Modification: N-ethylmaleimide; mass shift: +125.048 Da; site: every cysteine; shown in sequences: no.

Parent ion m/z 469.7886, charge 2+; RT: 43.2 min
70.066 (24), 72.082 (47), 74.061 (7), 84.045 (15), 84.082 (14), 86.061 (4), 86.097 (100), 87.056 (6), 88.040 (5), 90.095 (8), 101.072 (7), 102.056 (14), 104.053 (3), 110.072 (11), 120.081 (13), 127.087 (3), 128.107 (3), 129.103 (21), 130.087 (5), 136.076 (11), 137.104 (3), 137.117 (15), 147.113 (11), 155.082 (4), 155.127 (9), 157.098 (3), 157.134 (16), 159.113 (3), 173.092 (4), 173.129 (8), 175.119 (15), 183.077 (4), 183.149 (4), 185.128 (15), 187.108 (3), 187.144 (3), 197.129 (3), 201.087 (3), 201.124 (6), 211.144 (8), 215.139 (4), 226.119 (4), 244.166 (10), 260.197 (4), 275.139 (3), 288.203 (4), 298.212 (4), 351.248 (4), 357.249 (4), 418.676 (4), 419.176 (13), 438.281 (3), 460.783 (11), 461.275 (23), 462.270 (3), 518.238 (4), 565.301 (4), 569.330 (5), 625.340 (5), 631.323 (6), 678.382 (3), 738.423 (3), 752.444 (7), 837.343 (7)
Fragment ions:
L/I immonium 86.097
P immonium 70.066
precursor-NH3(2+) 461.275
y1-H2O 129.103
Q-NH3 immonium 84.045
K-NH3 immonium 84.082
y1 147.113
precursor-H2O(2+) 460.783
y2 244.166
Q immonium 101.072
y1-NH3 130.087
D immonium 88.040
b2 226.119
b5-NH3 565.301
b1 155.082
y3 357.249
b6-NH3 678.382
a1 127.087
Best match: [Delta:H(2)C(2)]-QAIKDLPK 0.40
Neutral mass: 937.563 Da

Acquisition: The sample is from Drosophila melanogaster. Sample conditions: strain: S2R+; material: cells; silac mix: Hakai knockdown (heavy) vs lacZ control knockdown (light), forward. The enzyme used for digestion was trypsin. The instrument in this experiment was Q Exactive Plus; ions were fragmented by HCD.